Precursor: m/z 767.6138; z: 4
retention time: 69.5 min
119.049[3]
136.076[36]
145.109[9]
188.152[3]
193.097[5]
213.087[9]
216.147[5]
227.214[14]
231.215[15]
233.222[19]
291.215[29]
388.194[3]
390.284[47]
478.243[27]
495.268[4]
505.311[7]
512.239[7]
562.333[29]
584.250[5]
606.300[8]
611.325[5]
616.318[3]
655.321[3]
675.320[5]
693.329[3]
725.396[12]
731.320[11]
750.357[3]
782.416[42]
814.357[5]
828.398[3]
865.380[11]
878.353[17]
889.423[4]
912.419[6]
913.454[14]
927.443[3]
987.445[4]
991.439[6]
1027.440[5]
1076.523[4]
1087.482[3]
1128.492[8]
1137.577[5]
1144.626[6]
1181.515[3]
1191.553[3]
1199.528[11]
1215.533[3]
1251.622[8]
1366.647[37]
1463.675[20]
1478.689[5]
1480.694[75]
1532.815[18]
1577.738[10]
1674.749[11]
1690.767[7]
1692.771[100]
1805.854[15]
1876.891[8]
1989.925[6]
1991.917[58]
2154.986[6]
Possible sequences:
* [+144.1021]-AFDQSGDK[+144.1021]NDNPDIADYMGYGDVK[+144.1021] (0.99)
PTMs: an iTRAQ 4-plex tag on the N-terminus, an iTRAQ 4-plex tag on K8 and an iTRAQ 4-plex tag on K24 | Molecular formula: C124[13C]9H199N32[15N]3O46S | Precursor error: +0.6 ppm | Share of listed intensity explained: 76% | Stretches of unproven order: F2-D3
Fragment annotation:
1692.771: b13
1480.694: b11
1991.917: b16
390.284: y2
782.416: y6
1366.647: b10
136.076: imm. Y
562.333: y4
291.215: y1
478.243: b3
1463.675: b11-NH3
1805.854: b14
913.454: y7
725.396: y5
865.380: b7
1674.749: b13-H2O
1577.738: b12
213.087: int. PD
145.109: tag ion
606.300: b4
1251.622: b9
1876.891: b15
505.311: y3
512.239: int. PDIAD
2154.986: b17
1137.577: b8
675.320: b5-H2O
216.147: b1
1076.523: y8
693.329: b5
188.152: a1
750.357: b6
1191.553: y9
616.318: int. K[+144.1021]NDN
Likely also present: [+144.1021]-M[+15.9949]EYFM[+15.9949]LLATDGEDVHEAR (3+), giving b3 584.250, y5 611.325, b4 731.320, b5 878.353, y8 912.419, b6 991.439, y9 1027.440, y10 1128.492, y11 1199.528

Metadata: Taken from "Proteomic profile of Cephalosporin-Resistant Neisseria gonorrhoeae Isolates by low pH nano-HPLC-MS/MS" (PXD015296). Organism: Neisseria gonorrhoeae. The study compares the whole-cell proteomes of three extended-spectrum cephalosporin-resistant Neisseria gonorrhoeae clinical isolates with the susceptible reference strain ATCC 49226 to explore resistance mechanisms. All four strains were labelled with iTRAQ 4plex, mixed, and fractionated by high-pH reversed-phase chromatography before low-pH nano-LC-MS/MS. The digest was prepared with trypsin. Instrument of acquisition: Q Exactive.